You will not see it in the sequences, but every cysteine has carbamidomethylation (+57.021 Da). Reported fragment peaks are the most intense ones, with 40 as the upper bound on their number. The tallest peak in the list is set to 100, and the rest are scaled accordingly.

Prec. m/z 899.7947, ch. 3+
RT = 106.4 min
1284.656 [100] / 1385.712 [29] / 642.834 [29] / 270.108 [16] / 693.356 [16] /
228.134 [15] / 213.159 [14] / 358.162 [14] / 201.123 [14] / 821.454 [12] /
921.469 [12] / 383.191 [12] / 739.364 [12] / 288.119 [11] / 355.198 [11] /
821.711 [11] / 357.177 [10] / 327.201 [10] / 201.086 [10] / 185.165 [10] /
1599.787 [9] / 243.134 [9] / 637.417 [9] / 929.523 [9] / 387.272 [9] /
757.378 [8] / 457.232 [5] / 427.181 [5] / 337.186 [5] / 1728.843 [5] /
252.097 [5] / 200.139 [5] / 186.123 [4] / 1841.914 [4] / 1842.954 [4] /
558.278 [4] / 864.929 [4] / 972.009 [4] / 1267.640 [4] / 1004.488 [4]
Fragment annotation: 387.272 [y3 +LVR]; 637.417 [y5 +HL]; 929.523 [y7 +YE]; 1284.656 [y10 +PEE]; 642.834 [y10^2]; 1385.712 [y11 +T]; 693.356 [y11^2]; 1599.787 [y13 +DV]; 1728.843 [y14 +E]; 864.929 [y14^2]; 1841.914 [y15 +L]; 921.469 [y15^2]; 201.086 [b2 +EA]; 288.119 [b3 +S]; 757.378 [b7]; 1267.640 [y10-17]; 270.108 [b3-18]; 383.191 [b4-18]; 739.364 [b7-18]; 185.165 [int(LV-28)]; 200.139 [int(NL-28)]; 201.123 [int(SL)]; 213.159 [int(LV)]; 228.134 [int(NL)]; 243.134 [int(LE)]; 327.201 [int(NLV)]; 357.177 [int(LEN)]; 358.162 [int(LED)]; 457.232 [int(VLED)]
Call: EASLENLVLEDVTPEEYEHLLVR
Confidence in the match: 99%
Formula: C119H189N29O42 | Error: +2.9 ppm | Share of listed intensity explained: 86% | Backbone bonds with an ion: 11 of 22 | From protein: Aspartate/glutamate leucyltransferase (bpt, Q1D9U3) | Position in protein: 22-44 | Precursor neutral mass: 2696.362 Da

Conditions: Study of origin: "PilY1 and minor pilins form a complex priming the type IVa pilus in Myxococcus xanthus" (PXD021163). organism=Myxococcus xanthus DK 1622. The sample: strain: DK1622 derivative. Digestion: trypsin. Mass spectrometer used: Q Exactive.